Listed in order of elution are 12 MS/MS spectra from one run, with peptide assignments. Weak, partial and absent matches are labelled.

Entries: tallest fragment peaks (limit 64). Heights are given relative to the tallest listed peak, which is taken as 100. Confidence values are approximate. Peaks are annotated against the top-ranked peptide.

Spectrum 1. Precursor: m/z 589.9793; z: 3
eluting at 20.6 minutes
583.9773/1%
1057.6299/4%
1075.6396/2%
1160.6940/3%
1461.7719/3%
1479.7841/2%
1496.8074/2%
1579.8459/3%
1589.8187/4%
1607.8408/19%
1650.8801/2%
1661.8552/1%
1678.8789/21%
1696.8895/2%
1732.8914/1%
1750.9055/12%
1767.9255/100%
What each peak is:
583.9773	prec-H2O³⁺
1461.7719	b13-H2O
1479.7841	b13
1579.8459	a14
1589.8187	b14-H2O
1607.8408	b14
1650.8801	a15
1661.8552	b15-NH3
1678.8789	b15
1767.9255	prec
Call: RRKSSDRKGGSYTQAA, probability 60%; or none of these, probability 40%

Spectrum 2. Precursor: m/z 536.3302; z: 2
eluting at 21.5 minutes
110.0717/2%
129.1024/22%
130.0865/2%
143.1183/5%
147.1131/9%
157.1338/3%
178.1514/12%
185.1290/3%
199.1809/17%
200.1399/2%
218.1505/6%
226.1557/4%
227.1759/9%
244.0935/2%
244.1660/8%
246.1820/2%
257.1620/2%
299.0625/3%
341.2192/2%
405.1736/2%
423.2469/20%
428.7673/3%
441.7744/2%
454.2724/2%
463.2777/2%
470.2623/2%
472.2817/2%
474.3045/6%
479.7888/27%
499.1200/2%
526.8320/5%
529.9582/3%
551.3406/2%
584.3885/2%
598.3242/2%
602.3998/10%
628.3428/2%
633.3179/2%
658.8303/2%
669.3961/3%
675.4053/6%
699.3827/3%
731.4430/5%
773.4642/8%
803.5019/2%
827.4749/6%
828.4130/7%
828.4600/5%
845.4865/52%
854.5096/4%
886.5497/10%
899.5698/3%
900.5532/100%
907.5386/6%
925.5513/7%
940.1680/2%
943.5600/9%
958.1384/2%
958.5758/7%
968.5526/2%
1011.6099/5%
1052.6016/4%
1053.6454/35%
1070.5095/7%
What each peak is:
129.1024	y1-H2O
130.0865	y1-NH3
147.1131	y1
199.1809	a2
200.1399	y2-H2O
218.1505	y2
227.1759	b2
244.0935	internal NE
257.1620	internal KAG
341.2192	b3
423.2469	y8²⁺
454.2724	b9-H2O²⁺
463.2777	b9²⁺
470.2623	b4
474.3045	y5
479.7888	y9²⁺
602.3998	y6
669.3961	b6
731.4430	y7
827.4749	y8-H2O
828.4600	y8-NH3
845.4865	y8
854.5096	b8
907.5386	b9-H2O
925.5513	b9
958.5758	y9
Call: ILNEKAGKAK, probability 99%
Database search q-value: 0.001 | Protein: Fanconi anemia group I protein (FANCI, Q9NVI1)

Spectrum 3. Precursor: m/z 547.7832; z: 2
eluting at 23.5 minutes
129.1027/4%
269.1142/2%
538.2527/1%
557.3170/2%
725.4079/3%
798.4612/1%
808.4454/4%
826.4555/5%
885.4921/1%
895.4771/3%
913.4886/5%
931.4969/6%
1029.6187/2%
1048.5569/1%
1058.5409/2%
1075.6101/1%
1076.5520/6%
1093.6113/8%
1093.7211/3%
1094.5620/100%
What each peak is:
269.1142	y2
538.2527	y5
557.3170	b5
725.4079	b7
798.4612	a8
808.4454	b8-H2O
826.4555	b8
885.4921	a9
895.4771	b9-H2O
913.4886	b9
1094.5620	prec
Call: SGQRKPATSY, probability 90%
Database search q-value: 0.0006 | Protein: Large ribosomal subunit protein eL28 (RPL28, P46779)

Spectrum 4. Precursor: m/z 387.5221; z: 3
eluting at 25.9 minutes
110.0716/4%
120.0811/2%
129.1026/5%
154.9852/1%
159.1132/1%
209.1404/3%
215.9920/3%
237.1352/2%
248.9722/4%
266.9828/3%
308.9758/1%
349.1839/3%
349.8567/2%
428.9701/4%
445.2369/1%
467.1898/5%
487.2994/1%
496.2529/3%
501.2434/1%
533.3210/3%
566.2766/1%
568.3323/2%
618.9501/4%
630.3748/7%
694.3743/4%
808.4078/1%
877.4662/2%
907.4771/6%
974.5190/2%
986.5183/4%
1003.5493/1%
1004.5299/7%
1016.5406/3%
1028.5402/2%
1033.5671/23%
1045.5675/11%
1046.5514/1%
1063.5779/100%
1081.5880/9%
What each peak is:
110.0716	imm H
120.0811	imm F
129.1026	y1-H2O
209.1404	a2
237.1352	b2
467.1898	b4
533.3210	y4-CH4SO
630.3748	y5-CH4SO
694.3743	y5
Call: HVDDPM[Oxidation]RFK, probability 45%; or none of these, probability 55%

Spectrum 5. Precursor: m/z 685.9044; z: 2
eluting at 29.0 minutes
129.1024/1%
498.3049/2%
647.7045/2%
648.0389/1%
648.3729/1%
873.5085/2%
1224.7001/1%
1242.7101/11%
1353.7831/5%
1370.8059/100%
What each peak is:
129.1024	y1-H2O
498.3049	b4
873.5085	y6
1224.7001	b9
1370.8059	prec
Call: RLIDQKWQRK, probability 60%; or none of these, probability 40%

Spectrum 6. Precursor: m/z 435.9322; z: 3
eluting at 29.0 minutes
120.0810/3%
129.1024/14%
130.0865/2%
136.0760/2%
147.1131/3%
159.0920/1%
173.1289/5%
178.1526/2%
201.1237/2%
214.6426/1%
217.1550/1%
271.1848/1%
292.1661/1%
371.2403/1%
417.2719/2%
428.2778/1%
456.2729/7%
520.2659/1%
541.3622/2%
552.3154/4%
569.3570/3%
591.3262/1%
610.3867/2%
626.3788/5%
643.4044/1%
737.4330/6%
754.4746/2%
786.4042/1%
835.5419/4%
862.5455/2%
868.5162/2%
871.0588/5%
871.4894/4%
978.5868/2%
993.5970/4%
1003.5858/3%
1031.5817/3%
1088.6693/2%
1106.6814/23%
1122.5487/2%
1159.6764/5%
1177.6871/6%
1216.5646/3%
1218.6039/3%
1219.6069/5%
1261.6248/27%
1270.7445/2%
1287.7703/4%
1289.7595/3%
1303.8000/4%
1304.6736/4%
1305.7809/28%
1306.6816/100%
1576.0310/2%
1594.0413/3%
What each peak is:
129.1024	y1-H2O
130.0865	y1-NH3
136.0760	imm Y
147.1131	y1
159.0920	imm W
428.2778	a3
456.2729	b3
541.3622	a4
552.3154	y4
569.3570	b4
626.3788	b5
737.4330	y6
754.4746	b6
868.5162	b7
1003.5858	a8
1031.5817	b8
1159.6764	b9
1305.7809	prec
Call: RLWLGKNYKK, probability 90%
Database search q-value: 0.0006 | Protein: SWI/SNF complex subunit SMARCC2 (SMARCC2, Q8TAQ2)

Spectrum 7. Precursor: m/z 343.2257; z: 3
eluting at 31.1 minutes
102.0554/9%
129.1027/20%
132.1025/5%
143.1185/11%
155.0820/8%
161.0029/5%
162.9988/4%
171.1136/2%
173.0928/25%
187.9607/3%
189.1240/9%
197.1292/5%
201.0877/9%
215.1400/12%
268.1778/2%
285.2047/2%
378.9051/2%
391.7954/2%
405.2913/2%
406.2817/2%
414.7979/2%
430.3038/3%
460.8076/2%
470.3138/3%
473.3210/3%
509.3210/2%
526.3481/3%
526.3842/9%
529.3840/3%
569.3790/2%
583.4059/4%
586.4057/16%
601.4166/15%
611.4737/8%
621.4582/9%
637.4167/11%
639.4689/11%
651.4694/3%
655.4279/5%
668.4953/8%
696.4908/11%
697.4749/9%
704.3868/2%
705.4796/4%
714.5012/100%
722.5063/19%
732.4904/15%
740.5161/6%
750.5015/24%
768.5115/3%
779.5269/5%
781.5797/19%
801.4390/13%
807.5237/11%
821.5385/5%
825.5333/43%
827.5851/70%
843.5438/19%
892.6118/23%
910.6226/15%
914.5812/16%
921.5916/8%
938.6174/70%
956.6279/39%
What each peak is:
102.0554	imm E
132.1025	y1
171.1136	y2-H2O
173.0928	a2
189.1240	y2
201.0877	b2
285.2047	internal KR
430.3038	y4
526.3842	internal IKRK
569.3790	y5-NH3
586.4057	y5
697.4749	y6-NH3
714.5012	y6
821.5385	b7-H2O
827.5851	y7
938.6174	y8-H2O
956.6279	y8
Call: AEIKRKLGI, probability 98%
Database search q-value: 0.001 | Protein: Tumor protein D52 (TPD52, P55327)

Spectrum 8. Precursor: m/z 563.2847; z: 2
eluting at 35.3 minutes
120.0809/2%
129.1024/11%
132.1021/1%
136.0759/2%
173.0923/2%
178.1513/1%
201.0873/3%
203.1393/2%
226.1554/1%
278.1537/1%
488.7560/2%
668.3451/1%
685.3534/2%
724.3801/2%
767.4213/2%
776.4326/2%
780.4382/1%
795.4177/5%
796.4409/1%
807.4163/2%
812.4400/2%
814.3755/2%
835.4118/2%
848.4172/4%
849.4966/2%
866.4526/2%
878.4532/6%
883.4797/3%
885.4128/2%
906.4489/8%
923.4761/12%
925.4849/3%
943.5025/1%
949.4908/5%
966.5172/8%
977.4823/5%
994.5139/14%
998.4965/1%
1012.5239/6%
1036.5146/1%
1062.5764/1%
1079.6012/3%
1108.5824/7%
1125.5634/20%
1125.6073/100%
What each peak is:
136.0759	imm Y
173.0923	a2
201.0873	b2
278.1537	y2
488.7560	b8²⁺
668.3451	y5
685.3534	b6
796.4409	y6
848.4172	b7
925.4849	y7
1036.5146	y8-H2O
1125.5634	prec
Call: AEEKLNYKM, probability 90%
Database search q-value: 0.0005 | Protein: Stathmin-3 (STMN3, Q9NZ72)
Likely interfering peptide: FERKYAQAI, 2+, precursor 563.31. Ions: y1 132.1021, y2 203.1393, b5 724.3801, b6 795.4177, y7 849.4966, b7 923.4761, b8 994.5139

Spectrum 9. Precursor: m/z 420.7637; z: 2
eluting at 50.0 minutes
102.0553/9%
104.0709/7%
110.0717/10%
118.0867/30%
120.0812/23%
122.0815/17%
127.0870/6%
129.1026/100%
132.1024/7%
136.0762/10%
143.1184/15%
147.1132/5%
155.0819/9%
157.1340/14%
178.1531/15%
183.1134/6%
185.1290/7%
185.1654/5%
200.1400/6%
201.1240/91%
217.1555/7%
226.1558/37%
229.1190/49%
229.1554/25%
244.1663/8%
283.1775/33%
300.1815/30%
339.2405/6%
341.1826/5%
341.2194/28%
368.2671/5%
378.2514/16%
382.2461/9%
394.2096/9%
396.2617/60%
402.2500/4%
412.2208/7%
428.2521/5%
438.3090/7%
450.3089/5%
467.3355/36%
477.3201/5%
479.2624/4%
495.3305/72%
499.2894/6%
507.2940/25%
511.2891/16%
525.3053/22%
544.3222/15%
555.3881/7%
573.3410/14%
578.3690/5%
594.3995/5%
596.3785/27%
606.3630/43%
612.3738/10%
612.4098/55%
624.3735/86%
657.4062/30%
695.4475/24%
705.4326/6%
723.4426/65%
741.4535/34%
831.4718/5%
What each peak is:
102.0553	imm E
118.0867	y1
201.1240	a2
217.1555	y2
229.1190	b2
283.1775	internal GPK
339.2405	internal PKL
396.2617	internal GPKL
412.2208	internal EGPK
438.3090	internal PKLV
511.2891	b5
555.3881	y5
596.3785	a6
606.3630	b6-H2O
612.4098	y6
624.3735	b6
695.4475	a7
705.4326	b7-H2O
723.4426	b7
741.4535	y7
Call: VEGPKLVV, probability 99%
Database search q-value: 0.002 | Protein: Albumin (ALB, P02769)

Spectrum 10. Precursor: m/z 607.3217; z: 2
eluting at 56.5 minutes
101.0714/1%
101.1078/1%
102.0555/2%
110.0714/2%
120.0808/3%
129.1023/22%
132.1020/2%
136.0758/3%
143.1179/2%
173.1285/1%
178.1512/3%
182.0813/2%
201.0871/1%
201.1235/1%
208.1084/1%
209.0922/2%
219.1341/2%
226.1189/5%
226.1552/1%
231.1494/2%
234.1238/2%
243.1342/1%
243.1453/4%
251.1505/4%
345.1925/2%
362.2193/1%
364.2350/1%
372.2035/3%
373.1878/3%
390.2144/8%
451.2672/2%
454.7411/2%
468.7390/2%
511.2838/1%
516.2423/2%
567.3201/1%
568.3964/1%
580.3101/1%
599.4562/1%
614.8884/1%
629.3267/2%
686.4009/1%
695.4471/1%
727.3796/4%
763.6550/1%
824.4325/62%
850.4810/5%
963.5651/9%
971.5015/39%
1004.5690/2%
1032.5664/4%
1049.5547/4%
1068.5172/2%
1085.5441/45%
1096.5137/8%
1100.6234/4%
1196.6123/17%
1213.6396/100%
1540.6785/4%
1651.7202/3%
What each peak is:
101.1078	a1
102.0555	imm E
120.0808	imm F
136.0758	imm Y
182.0813	y1
226.1189	b2-NH3
243.1453	b2
362.2193	a3
372.2035	b3-H2O
373.1878	b3-NH3
390.2144	b3
451.2672	y3
580.3101	y4
727.3796	y5
824.4325	y6
971.5015	y7
1004.5690	a8
1032.5664	b8
1068.5172	y8-NH3
1085.5441	y8
1213.6396	prec
Call: KNFPFERLY, probability 99%
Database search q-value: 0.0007 | Protein: U5 small nuclear ribonucleoprotein 200 kDa helicase (SNRNP200, O75643)

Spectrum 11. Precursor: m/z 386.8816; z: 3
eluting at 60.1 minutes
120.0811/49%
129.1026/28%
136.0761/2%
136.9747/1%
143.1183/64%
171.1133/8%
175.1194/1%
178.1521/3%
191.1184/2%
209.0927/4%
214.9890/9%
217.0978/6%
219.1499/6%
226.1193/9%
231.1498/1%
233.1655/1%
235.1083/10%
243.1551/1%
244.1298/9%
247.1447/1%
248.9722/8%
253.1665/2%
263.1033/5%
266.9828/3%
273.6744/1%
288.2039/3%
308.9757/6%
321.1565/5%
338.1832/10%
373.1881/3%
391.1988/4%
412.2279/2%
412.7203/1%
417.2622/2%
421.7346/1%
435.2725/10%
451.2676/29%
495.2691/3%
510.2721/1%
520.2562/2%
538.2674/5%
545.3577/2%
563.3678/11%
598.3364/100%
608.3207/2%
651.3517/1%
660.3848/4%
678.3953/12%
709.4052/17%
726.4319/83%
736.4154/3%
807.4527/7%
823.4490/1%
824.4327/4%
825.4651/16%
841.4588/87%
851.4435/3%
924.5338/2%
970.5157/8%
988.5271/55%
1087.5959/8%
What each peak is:
120.0811	imm F
136.0761	imm Y
143.1183	a2
171.1133	b2
219.1499	internal VF-CO
235.1083	internal FD-CO
244.1298	internal DK
247.1447	internal VF
263.1033	internal FD
321.1565	y2-NH3
338.1832	y2
391.1988	internal FDK
412.2279	y6-H2O²⁺
412.7203	y6-NH3²⁺
417.2622	internal FIR
451.2676	y3
538.2674	internal FDKF
545.3577	internal KFIR
598.3364	y4
709.4052	y5-NH3
726.4319	y5
823.4490	y6-H2O
824.4327	y6-NH3
841.4588	y6
970.5157	y7-H2O
988.5271	y7
1087.5959	y8
Call: AVFDKFIRY, probability 99%
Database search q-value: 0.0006 | Protein: BTB/POZ domain-containing protein 17 (BTBD17, A6NE02)

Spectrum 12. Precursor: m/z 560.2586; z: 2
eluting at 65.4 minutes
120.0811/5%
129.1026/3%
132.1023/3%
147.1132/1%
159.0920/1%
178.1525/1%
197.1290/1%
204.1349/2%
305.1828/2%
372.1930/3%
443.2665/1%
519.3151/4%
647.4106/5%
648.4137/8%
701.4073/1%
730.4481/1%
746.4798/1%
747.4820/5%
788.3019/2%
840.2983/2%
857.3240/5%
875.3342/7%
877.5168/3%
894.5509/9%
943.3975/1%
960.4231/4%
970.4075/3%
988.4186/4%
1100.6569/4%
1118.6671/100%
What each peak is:
132.1023	y1
159.0920	imm W
788.3019	b6
857.3240	b7-H2O
875.3342	b7
960.4231	a8
970.4075	b8-H2O
988.4186	b8
Call: WEDHGYSLI, probability 90%
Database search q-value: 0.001 | Protein: Sestrin-2 (SESN2, P58004)

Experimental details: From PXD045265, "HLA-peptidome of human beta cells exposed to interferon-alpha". Sample: Homo sapiens. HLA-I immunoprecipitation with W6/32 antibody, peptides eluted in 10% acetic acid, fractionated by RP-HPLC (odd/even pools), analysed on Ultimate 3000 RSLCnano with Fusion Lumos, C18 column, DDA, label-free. Recorded for this sample: strain: ECN90 beta-cell line; material: pancreatic beta cells; treatment: interferon-alpha; fraction: odd HPLC fractions pool. The peptides were analyzed without enzymatic digestion.